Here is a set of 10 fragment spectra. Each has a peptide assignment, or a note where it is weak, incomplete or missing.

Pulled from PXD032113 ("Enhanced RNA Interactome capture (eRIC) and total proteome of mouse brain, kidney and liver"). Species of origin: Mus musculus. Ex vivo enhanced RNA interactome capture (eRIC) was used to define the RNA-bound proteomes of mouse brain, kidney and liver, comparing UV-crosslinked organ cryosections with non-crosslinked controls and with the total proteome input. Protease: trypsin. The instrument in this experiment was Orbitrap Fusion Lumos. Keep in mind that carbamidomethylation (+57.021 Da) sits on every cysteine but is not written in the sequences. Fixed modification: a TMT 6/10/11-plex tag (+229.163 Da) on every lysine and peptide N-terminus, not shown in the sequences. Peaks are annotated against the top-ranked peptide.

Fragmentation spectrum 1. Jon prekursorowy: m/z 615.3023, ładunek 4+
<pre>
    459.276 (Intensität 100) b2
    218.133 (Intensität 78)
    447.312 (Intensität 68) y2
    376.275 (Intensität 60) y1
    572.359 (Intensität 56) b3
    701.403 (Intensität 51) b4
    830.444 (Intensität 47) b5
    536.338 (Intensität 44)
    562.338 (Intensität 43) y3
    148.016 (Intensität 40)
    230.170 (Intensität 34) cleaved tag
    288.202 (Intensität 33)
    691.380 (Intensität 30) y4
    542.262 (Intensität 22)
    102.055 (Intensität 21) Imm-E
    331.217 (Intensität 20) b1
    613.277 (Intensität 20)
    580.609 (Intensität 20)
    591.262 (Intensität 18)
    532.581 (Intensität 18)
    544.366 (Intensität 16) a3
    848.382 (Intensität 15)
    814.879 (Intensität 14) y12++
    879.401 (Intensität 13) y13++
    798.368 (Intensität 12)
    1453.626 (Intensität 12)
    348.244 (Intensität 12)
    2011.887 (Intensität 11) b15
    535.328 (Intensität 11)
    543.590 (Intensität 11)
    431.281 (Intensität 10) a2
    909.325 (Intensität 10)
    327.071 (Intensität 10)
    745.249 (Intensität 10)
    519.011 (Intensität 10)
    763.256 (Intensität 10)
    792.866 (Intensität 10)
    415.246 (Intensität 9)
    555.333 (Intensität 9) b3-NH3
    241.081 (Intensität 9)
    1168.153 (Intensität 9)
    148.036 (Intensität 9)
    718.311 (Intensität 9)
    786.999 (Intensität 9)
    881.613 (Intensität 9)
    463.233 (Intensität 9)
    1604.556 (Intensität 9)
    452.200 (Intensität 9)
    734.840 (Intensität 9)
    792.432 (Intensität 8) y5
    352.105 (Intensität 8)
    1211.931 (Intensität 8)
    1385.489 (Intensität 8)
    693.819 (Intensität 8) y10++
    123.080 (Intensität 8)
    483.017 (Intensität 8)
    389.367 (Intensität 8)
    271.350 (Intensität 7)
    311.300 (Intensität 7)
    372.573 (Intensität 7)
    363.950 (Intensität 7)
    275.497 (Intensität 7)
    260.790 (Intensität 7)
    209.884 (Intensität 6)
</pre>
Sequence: TQLEELEDELQATEDAK with a calcium ion in place of two protons (+37.947 Da); the site is not settled
Est. probability: 0.90
Lower-ranked matches: n/a

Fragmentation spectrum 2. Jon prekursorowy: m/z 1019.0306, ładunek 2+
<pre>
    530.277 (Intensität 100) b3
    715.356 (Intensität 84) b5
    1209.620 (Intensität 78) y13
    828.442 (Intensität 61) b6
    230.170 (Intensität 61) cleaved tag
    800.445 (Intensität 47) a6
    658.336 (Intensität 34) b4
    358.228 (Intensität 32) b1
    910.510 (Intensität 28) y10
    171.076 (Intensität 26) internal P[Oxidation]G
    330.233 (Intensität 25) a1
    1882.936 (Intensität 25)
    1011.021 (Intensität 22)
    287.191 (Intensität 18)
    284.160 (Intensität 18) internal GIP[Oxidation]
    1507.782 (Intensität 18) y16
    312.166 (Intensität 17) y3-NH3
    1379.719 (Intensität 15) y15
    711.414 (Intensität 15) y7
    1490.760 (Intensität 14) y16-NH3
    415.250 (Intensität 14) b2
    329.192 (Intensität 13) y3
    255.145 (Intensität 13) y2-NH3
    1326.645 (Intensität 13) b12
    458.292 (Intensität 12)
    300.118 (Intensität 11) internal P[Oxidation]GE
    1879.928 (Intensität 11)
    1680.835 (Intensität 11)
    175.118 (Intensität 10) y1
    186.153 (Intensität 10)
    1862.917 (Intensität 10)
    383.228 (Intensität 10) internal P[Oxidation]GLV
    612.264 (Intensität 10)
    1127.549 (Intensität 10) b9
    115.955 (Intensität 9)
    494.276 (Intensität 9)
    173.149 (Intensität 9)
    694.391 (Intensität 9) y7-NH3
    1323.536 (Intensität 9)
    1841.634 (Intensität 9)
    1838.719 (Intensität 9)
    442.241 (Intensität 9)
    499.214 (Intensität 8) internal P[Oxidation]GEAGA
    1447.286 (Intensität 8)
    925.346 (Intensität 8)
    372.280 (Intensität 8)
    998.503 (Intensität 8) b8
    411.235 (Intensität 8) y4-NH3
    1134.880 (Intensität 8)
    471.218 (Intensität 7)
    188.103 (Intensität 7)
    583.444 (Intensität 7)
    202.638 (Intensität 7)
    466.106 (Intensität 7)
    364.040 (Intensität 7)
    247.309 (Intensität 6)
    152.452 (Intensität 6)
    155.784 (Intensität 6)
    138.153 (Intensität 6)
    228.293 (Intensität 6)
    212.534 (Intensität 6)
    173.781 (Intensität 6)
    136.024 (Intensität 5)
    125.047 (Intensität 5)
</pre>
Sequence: QGDQGIP[Oxidation]GEAGAP[Oxidation]GLVGPR
Est. probability: 0.75
Lower-ranked matches: another sequence or form (confidence 0.25)

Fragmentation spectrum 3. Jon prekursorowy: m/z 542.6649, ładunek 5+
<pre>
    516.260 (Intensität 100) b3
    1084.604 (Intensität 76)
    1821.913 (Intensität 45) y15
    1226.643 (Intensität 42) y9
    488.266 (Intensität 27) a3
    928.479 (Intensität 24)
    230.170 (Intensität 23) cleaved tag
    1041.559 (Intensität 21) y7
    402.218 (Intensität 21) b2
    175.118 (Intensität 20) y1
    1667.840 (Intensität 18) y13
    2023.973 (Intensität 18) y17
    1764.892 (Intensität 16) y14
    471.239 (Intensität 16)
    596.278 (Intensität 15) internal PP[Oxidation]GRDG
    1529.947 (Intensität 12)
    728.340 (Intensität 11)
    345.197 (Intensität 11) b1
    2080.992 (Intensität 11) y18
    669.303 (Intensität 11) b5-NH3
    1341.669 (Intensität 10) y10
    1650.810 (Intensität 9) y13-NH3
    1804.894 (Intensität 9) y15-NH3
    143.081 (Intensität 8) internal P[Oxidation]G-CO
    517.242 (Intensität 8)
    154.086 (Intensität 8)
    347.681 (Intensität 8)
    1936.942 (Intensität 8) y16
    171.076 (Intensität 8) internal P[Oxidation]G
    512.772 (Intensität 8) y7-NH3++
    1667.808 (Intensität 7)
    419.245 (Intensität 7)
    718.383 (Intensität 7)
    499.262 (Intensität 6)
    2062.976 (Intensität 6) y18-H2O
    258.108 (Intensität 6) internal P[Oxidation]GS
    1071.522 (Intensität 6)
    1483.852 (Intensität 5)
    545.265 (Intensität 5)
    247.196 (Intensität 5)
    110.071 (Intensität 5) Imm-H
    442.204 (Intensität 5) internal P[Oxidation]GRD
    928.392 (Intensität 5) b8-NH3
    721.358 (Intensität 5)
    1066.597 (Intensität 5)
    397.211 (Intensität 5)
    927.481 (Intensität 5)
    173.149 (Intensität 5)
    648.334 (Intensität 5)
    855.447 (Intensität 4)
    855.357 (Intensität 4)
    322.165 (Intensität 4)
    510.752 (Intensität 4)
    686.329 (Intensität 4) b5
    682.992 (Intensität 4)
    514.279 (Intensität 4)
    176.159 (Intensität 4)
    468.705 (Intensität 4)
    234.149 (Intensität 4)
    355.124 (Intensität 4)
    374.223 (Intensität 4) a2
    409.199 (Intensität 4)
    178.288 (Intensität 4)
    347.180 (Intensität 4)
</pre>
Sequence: DGNP[Oxidation]GSDGPP[Oxidation]GRDGQP[Oxidation]GH[Oxidation]KGER
Est. probability: 0.40
Lower-ranked matches: another sequence or form (confidence 0.60)

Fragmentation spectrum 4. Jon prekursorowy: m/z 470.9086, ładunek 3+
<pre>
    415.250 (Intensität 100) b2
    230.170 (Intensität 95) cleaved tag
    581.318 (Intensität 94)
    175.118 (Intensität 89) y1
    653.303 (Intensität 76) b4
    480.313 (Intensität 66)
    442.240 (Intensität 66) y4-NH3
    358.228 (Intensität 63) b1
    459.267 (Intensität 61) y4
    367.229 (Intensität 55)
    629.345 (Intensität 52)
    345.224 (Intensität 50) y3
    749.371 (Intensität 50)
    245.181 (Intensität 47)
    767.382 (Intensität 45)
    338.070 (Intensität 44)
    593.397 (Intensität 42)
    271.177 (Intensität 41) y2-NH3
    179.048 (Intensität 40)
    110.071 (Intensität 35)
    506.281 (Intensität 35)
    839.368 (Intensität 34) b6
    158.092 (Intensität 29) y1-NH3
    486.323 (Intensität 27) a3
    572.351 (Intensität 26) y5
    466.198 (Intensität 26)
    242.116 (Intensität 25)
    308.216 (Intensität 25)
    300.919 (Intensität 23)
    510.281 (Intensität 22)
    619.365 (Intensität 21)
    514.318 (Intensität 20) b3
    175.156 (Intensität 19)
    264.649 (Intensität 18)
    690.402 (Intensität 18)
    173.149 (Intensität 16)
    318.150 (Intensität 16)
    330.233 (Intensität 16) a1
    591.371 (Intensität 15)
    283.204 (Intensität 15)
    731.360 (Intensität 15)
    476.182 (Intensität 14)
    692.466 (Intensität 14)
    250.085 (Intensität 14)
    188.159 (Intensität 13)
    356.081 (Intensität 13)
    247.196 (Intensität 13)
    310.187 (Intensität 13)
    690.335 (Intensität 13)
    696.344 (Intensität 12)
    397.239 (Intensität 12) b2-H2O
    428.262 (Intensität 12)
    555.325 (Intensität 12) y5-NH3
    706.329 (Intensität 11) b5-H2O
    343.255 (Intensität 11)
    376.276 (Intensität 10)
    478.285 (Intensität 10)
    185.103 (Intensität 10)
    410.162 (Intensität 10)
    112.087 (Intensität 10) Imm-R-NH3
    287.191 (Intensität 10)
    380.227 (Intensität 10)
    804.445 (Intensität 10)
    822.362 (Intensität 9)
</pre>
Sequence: QGVDADINGLR, carrying an aluminium ion in place of three protons (+23.958 Da) at an undetermined site
Est. probability: 0.90
Lower-ranked matches: n/a
Taxon: Homo sapiens

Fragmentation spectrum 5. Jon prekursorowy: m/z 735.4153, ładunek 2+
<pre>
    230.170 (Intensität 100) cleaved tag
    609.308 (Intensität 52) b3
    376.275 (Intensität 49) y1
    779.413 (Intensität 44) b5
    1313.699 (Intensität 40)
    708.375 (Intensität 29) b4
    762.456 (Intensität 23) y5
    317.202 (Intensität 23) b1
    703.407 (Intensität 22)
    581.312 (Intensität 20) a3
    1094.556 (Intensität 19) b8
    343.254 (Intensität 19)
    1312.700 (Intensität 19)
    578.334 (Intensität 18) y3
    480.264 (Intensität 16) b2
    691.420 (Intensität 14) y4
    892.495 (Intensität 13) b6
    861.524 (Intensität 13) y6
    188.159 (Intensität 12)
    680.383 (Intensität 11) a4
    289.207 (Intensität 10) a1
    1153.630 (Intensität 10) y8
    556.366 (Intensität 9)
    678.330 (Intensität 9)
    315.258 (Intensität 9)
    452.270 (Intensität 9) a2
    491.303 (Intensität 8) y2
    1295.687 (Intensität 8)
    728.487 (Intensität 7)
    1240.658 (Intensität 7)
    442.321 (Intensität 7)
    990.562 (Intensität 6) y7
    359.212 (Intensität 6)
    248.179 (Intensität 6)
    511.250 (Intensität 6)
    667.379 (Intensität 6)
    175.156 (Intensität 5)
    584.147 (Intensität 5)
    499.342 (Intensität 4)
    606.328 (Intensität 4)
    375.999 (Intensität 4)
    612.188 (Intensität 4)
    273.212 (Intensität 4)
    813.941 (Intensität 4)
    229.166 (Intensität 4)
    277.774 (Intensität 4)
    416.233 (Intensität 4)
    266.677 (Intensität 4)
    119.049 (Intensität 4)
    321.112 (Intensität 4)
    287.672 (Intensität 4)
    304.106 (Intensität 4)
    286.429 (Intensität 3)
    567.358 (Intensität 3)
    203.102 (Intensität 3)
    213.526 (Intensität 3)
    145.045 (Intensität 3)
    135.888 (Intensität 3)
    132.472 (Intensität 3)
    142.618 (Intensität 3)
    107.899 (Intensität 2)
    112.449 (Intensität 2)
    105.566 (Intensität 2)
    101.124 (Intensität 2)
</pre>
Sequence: SYEVALSDK
Est. probability: 0.99
Lower-ranked matches: n/a
Bond coverage: 8 of 8; Taxon: Mus musculus

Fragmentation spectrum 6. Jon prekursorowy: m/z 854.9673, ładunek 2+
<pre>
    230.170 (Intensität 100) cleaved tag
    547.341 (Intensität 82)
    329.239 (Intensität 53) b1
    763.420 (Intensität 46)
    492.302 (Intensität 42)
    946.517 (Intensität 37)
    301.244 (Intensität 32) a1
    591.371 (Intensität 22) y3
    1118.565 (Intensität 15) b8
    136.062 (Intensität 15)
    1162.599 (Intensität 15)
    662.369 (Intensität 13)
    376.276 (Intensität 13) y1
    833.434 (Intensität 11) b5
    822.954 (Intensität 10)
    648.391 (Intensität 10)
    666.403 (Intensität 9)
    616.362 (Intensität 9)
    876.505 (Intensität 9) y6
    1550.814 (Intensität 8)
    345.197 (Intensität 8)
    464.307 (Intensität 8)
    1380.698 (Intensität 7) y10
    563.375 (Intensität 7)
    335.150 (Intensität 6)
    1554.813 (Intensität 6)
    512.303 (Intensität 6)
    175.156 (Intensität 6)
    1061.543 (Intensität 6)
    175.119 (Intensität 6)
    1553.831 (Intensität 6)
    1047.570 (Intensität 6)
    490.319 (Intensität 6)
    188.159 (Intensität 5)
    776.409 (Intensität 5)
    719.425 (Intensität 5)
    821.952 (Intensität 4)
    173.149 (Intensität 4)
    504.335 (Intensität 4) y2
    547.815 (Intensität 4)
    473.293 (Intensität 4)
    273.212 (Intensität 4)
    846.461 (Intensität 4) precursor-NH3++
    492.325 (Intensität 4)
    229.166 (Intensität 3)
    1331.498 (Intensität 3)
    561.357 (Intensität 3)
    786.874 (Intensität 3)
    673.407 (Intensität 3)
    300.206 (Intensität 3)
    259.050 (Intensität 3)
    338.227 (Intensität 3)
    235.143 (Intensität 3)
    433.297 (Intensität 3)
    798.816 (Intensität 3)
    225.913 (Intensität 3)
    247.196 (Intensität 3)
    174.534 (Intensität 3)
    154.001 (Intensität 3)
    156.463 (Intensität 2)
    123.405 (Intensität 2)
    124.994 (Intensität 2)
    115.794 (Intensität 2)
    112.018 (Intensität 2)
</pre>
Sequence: VNW[Dioxidation]ATTPSSQK
Est. probability: 0.85
Lower-ranked matches: another sequence or form (confidence 0.15)
Bond coverage: 5 of 10

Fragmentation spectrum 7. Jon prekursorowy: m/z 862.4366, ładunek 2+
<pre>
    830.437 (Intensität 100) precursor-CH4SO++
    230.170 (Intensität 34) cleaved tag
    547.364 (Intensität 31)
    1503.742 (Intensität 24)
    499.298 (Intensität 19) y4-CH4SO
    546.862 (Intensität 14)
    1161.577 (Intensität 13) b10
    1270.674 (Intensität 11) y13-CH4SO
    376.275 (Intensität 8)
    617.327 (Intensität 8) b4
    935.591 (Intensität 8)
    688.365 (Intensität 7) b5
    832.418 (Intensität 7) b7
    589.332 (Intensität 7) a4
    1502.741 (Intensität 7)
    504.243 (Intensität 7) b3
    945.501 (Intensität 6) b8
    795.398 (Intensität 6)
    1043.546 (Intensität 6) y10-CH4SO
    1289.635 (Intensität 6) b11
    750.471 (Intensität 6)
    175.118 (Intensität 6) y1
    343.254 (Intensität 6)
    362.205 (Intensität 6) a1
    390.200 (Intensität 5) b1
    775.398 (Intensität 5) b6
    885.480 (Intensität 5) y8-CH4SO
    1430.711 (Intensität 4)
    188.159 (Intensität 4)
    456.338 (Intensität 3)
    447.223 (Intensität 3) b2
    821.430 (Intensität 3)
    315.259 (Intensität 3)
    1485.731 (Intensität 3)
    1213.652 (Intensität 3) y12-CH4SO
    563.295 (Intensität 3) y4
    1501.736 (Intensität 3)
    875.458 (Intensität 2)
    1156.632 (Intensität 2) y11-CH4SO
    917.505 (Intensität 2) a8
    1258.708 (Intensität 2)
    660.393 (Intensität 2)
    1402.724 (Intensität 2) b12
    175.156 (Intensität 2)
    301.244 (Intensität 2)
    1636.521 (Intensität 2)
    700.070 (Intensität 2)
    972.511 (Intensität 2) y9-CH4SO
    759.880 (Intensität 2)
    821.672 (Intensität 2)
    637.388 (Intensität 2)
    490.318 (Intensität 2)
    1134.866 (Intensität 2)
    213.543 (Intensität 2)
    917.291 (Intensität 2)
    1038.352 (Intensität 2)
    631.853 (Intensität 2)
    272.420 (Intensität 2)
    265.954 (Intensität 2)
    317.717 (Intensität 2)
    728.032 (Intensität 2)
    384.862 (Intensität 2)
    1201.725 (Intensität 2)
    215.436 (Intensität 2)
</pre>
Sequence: CGGIASGLTDQLM[Oxidation]R
Est. probability: 0.99
Lower-ranked matches: n/a
Bond coverage: 12 of 13; Taxon: Mus musculus

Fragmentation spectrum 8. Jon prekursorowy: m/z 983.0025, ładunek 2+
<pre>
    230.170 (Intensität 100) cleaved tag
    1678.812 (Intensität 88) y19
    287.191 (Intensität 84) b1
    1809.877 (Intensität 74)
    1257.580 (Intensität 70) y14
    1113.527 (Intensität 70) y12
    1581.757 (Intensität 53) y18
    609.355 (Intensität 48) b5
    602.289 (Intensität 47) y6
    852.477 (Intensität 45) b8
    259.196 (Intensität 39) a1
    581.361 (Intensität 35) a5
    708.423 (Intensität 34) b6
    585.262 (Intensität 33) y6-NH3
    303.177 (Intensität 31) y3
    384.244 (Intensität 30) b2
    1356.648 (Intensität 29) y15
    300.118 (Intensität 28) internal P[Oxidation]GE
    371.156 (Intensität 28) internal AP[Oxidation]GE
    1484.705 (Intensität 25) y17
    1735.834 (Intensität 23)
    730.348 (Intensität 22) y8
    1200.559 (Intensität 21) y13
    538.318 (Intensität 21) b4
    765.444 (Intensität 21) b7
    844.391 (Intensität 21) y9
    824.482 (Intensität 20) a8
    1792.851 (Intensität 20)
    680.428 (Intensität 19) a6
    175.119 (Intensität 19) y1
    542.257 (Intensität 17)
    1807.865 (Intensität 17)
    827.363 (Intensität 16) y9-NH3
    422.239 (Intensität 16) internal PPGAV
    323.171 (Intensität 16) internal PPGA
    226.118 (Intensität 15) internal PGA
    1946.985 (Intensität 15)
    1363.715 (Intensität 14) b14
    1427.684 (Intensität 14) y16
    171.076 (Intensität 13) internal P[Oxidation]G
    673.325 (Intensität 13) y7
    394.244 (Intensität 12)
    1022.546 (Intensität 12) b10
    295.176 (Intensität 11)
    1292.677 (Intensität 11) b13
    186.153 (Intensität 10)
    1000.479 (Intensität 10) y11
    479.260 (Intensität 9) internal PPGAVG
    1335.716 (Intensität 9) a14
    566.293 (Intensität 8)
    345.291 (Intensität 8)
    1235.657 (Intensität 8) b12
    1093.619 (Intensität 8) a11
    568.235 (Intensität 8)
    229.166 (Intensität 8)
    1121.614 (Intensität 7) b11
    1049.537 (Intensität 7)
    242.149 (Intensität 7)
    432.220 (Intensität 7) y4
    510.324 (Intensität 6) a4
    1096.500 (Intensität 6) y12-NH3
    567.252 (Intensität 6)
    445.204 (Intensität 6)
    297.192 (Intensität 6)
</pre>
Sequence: GPPGAVGSP[Oxidation]GVNGAP[Oxidation]GEAGR
Est. probability: 0.75
Lower-ranked matches: another sequence or form (confidence 0.25)

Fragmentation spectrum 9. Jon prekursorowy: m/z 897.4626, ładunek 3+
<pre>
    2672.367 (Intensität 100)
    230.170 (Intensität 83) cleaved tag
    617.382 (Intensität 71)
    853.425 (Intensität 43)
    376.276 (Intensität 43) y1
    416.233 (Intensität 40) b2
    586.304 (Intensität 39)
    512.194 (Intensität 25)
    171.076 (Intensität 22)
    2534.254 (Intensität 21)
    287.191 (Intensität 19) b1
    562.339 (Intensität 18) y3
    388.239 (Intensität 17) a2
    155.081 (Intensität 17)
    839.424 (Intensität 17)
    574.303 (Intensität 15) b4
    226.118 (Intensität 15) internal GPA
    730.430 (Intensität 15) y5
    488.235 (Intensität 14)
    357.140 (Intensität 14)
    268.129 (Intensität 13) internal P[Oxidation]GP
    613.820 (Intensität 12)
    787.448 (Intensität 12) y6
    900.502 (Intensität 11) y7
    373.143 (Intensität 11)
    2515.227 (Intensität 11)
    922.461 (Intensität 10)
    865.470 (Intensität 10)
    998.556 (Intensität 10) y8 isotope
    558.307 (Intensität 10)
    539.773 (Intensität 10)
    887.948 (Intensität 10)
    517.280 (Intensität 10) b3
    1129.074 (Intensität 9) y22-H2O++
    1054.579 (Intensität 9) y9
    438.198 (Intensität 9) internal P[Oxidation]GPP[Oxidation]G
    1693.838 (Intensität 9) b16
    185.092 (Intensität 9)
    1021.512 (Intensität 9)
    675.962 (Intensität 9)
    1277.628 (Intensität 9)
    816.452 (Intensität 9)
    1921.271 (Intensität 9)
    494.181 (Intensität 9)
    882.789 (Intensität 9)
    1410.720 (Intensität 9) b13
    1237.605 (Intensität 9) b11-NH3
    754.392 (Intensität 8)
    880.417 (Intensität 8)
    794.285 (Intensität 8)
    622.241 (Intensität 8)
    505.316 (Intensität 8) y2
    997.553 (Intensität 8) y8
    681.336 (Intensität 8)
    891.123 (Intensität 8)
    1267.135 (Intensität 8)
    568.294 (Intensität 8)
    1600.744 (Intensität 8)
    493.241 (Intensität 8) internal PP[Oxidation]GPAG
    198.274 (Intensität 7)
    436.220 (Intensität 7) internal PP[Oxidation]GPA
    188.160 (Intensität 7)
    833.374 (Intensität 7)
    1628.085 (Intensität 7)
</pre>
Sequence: GETGPAGRP[Oxidation]GEVGP[Oxidation]P[Oxidation]GPP[Oxidation]GPAGEK
Est. probability: 0.50
Lower-ranked matches: GETGPAGRP[Oxidation]GEVGPP[Oxidation]GP[Oxidation]P[Oxidation]GPAGEK (confidence 0.15); another sequence or form (confidence 0.35)

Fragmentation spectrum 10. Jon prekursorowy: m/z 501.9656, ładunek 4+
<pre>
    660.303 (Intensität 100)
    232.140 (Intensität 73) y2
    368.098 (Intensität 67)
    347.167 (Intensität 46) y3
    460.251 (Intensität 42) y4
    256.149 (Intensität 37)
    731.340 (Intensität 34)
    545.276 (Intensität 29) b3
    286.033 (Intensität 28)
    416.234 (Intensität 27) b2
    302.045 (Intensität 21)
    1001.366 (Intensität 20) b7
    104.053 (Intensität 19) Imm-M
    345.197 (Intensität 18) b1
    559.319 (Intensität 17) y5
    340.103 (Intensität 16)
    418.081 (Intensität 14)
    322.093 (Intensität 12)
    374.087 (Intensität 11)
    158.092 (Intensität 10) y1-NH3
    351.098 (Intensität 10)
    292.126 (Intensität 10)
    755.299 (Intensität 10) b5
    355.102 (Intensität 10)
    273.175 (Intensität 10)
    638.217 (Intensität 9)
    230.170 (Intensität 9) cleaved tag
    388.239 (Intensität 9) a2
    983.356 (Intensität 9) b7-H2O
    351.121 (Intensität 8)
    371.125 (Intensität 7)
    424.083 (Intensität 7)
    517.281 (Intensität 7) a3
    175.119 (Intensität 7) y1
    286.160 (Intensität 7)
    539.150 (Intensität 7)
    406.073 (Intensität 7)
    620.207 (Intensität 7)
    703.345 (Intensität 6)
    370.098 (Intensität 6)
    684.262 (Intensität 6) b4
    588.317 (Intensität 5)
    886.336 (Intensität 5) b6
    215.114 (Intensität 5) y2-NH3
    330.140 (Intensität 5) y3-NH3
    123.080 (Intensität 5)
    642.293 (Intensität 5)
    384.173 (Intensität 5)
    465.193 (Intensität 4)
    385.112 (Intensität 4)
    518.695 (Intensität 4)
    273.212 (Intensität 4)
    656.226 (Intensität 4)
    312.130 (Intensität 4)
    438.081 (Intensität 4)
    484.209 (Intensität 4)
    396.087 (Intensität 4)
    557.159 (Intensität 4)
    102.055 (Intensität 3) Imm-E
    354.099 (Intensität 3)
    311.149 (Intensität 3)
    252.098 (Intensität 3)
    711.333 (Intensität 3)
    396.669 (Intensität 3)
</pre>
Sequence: DAEDAMDAMDGAVLDGR plus an aluminium ion in place of three protons (+23.958 Da), site not determined
Est. probability: 0.90
Lower-ranked matches: n/a
Taxon: Mus musculus